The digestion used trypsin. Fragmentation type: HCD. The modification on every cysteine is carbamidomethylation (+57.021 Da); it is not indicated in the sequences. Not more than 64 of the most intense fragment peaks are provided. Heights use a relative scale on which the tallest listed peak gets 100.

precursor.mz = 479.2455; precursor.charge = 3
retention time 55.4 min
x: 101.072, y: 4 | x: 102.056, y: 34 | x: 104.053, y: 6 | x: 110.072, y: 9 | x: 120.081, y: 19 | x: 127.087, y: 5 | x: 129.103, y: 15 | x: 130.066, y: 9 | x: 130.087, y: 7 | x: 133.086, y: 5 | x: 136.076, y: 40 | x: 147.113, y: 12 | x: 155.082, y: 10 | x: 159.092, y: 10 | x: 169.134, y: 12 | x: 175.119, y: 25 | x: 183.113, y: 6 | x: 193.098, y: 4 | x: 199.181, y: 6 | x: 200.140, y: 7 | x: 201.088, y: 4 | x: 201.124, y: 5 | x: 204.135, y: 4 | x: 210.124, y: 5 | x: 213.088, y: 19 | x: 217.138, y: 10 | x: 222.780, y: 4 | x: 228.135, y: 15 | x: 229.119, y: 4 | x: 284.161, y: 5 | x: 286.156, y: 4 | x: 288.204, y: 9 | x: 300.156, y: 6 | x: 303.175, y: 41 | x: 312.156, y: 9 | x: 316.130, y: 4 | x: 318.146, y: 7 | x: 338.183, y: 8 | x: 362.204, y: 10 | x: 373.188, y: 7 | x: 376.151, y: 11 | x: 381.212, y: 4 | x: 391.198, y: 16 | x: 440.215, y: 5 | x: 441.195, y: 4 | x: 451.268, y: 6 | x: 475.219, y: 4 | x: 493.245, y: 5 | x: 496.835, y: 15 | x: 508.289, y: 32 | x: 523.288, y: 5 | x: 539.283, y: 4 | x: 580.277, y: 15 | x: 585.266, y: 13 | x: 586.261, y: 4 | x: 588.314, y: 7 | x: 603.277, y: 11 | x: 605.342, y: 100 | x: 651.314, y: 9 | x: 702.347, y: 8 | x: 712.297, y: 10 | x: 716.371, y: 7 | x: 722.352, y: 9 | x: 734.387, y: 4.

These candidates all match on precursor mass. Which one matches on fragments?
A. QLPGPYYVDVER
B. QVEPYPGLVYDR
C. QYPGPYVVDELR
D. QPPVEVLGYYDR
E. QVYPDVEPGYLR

E, i.e. QVYPDVEPGYLR. b and y ion matches: 1 for A, 2 for B, 2 for C, 1 for D and 11 for E.

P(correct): 99%
Fragment assignments: y5 (605.342), y5(2+) (303.175), imm Y (136.076), imm E (102.056), y4 (508.289), y1 (175.119), internal PD (213.088), b3 (391.198), b2 (228.135), b5-H2O (585.266), internal YPD (376.151), b5 (603.277), internal PG (155.082), internal PDV (312.156), y2 (288.204), b6 (702.347), y5-NH3 (588.314), b3-H2O (373.188), y6-H2O (716.371), internal PGY (318.146), a2 (200.140), y3 (451.268), b2-H2O (210.124), internal VE-CO (201.124), internal PG-CO (127.087), internal VYPD (475.219), internal VE (229.119), y6 (734.387), a1 (101.072)